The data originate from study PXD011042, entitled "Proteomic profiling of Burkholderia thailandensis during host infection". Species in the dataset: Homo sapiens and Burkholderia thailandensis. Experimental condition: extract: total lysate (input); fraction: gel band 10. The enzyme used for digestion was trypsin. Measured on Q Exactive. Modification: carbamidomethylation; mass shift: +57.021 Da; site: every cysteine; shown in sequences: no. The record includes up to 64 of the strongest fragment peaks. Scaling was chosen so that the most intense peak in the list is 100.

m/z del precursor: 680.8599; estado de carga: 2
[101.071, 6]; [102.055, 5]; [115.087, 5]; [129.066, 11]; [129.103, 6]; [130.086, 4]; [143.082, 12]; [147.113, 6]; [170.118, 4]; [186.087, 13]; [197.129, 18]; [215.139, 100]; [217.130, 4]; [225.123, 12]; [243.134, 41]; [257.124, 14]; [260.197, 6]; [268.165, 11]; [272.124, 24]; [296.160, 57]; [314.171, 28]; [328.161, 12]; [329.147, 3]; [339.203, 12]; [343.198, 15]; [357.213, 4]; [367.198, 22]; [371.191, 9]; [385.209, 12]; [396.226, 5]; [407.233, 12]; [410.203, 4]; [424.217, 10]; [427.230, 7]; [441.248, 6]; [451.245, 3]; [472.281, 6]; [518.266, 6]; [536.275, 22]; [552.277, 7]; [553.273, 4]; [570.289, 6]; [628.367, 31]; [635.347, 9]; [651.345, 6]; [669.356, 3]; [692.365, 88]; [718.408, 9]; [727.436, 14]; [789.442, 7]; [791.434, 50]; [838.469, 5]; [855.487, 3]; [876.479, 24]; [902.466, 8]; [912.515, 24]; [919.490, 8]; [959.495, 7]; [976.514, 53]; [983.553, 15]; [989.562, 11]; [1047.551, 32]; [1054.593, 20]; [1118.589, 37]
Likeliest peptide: EIAAGQVGVEM[Oxidation]LK
Certainty: 99%
Modifications: oxidation on M11 | Calculated mass: 1359.7068 Da | Mass error: -1.1 ppm | Bond coverage: 11 of 12 | From protein: DNA-directed RNA polymerase subunit omega (rpoZ, Q2SY71) | Organism: Burkholderia thailandensis | Residues the ladder does not order: E1-I2
Marked peaks: 101.07: imm Q, 102.06: a_1, 115.09: int AA-CO, 129.07: int AG, 129.10: y_1-H2O, 130.09: y_1-NH3, 143.08: int AA, 147.11: y_1, 186.09: int GQ, 215.14: a_2, 225.12: b_2-H2O, 243.13: b_2, 257.12: int AGQ, 260.20: y_2, 296.16: b_3-H2O, 314.17: b_3, 328.16: int AAGQ, 357.21: a_4, 367.20: b_4-H2O, 385.21: b_4, 407.23: y_3, 424.22: b_5-H2O, 451.25: y_8-H2O²⁺, 518.27: y_4-H2O, 536.28: y_4, 552.28: b_6-H2O, 570.29: b_6, 628.37: y_6-CH4SO, 635.35: y_5, 651.35: b_7-H2O, 669.36: b_7, 692.37: y_6, 727.44: y_7-CH4SO, 791.43: y_7, 902.47: y_8-NH3, 912.52: y_9-CH4SO, 919.49: y_8, 959.50: y_9-NH3, 976.51: y_9, 983.55: y_10-CH4SO, 1047.55: y_10, 1054.59: y_11-CH4SO, 1118.59: y_11